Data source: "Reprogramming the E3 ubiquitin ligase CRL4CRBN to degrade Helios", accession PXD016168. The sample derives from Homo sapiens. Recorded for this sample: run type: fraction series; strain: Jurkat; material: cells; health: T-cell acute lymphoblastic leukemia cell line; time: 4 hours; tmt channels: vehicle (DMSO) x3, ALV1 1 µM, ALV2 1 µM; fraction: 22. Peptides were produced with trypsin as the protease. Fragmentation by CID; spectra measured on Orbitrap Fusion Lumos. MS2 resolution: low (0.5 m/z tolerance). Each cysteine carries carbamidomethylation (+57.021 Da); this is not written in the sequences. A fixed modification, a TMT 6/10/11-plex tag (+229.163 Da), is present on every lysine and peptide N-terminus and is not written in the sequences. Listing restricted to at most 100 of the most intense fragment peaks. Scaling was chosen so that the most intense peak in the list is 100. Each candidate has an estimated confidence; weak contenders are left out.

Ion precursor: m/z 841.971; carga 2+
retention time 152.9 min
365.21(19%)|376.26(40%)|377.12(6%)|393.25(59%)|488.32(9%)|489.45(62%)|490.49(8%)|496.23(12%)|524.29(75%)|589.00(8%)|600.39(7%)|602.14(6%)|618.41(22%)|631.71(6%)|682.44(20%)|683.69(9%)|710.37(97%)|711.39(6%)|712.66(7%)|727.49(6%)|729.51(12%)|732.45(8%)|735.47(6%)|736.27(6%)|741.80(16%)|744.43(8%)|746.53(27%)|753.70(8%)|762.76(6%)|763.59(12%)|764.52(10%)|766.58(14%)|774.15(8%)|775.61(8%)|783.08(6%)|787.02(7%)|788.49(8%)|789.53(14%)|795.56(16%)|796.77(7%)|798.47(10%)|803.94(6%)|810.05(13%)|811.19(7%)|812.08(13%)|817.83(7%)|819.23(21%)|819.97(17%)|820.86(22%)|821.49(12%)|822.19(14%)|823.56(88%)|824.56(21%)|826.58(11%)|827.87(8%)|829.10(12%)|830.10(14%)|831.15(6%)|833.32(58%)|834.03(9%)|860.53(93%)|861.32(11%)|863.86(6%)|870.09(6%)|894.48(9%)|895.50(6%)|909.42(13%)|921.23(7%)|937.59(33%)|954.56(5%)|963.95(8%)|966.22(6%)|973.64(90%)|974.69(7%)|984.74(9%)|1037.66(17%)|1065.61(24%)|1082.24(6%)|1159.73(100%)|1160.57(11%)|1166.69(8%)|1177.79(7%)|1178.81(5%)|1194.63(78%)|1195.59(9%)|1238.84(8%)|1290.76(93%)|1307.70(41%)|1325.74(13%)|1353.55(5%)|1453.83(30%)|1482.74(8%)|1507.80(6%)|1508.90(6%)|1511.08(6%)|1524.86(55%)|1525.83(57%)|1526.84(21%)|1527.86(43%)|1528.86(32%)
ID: YMWINQELK
P(correct): 0.99
Modifications: only the fixed ones
Chemical formula: C73[13C]8H125N15[15N]2O19S
Theoretical neutral mass: 1681.9267 Da
Matched intensity: 59%
Bond coverage: 8 of 8
Protein: Kinesin-like protein KIF7 (KIF7, Q2M1P5)
Organism: Homo sapiens
Stretches of unproven order: none
Matched peaks: 365.21 a1 | 376.26 y1 | 377.12 y1 iso1 | 393.25 b1 | 489.45 y2 | 490.49 y2 iso1 | 496.23 a2 | 524.29 b2 | 600.39 y3-H2O | 618.41 y3 | 682.44 a3 | 710.37 b3 | 711.39 b3 iso1 | 729.51 y4-NH3 | 746.53 y4 | 823.56 b4 | 824.56 b4 iso1 | 833.32 precursor-H2O²⁺ | 860.53 y5 | 937.59 b5 | 973.64 y6 | 974.69 y6 iso1 | 1065.61 b6 | 1159.73 y7 | 1160.57 y7 iso1 | 1194.63 b7 | 1195.59 b7 iso1 | 1290.76 y8 | 1307.70 b8